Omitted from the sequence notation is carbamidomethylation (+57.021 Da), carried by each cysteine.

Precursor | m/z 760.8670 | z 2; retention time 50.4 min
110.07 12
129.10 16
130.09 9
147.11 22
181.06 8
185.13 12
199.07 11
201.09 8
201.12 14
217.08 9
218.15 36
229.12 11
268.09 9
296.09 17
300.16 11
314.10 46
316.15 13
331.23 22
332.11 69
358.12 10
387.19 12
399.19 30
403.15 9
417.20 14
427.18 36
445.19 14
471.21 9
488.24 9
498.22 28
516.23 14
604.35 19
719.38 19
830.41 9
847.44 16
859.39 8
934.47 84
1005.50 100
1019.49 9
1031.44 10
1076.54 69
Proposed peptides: {"ESDLAASQDCIIAK": "near certain, 99%"}
Modifications: only the fixed ones
Molecular formula: C62H105N17O25S
Precursor mass error: +0.4 ppm
Source protein: PPPDE putative peptidase domain-containing protein (GL50803_0024425, A0A644F9E9)
Precursor neutral mass: 1519.719 Da
Residues whose order the peaks leave open: E1-S2, C10-I11
Peak labels: 147.11 y1 | 218.15 y2 | 331.23 y3 | 604.35 y5 | 719.38 y6 | 847.44 y7 | 934.47 y8 | 1005.50 y9 | 1076.54 y10 | 217.08 b2 | 332.11 b3 | 445.19 b4 | 516.23 b5 | 129.10 y1-H2O | 130.09 y1-NH3 | 201.12 y2-NH3 | 830.41 y7-NH3 | 199.07 b2-H2O | 314.10 b3-H2O | 427.18 b4-H2O | 498.22 b5-H2O | 417.20 a4 | 488.24 a5 | 185.13 internal LA | 229.12 internal DL | 300.16 internal DLA | 316.15 internal SDL | 387.19 internal SDLA

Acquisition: The sample originates from Giardia lamblia ATCC 50803. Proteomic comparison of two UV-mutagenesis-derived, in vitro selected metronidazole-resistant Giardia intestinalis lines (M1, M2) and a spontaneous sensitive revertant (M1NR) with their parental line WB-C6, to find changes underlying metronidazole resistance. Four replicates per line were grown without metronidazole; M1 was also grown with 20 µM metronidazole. Conditions of this sample: material: trophozoite cells; medium: TYI-S-33; strain: WB-C6; genotype: parental, metronidazole sensitive. The peptides come from proteins digested with trypsin. Note that the data were acquired on Q Exactive Plus with HCD fragmentation.